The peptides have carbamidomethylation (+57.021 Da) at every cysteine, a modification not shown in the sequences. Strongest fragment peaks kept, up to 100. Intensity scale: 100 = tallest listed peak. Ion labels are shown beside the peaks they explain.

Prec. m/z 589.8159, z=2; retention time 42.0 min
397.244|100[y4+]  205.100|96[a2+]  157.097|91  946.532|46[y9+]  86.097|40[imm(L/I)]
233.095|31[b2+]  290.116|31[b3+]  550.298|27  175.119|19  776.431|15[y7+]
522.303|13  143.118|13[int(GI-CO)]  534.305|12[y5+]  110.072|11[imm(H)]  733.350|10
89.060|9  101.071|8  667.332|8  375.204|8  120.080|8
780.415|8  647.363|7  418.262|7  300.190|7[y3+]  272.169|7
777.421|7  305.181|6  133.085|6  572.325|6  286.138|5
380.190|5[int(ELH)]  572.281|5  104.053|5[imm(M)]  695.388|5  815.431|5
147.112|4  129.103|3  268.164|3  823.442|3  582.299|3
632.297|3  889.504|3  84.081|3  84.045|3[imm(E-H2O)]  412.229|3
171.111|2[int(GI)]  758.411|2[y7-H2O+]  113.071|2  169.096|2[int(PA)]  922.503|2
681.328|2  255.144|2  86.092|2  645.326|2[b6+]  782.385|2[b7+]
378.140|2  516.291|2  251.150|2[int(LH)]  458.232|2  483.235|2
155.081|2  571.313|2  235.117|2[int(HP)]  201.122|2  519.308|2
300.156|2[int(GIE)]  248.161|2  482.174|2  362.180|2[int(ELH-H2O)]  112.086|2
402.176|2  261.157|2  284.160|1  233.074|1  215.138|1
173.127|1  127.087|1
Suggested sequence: TMGIELHPPAI (prob. 0.99)
Mods: none | Precursor mass error: +0.6 ppm | Cleavages seen: 6 of 10 | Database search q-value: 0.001 | Species: Nezara viridula | Specificity: one end was not made by the enzyme | Residues whose order the peaks leave open: T1-M2, E5-L6, P9-I11

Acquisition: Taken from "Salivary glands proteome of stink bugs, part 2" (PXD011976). The material is from Nezara viridula. Recorded for this sample: material: salivary glands; sex and stage: mature female; extract: soluble protein extract, trypsin digest. Proteins were digested with trypsin. The instrument in this experiment was Q Exactive Plus.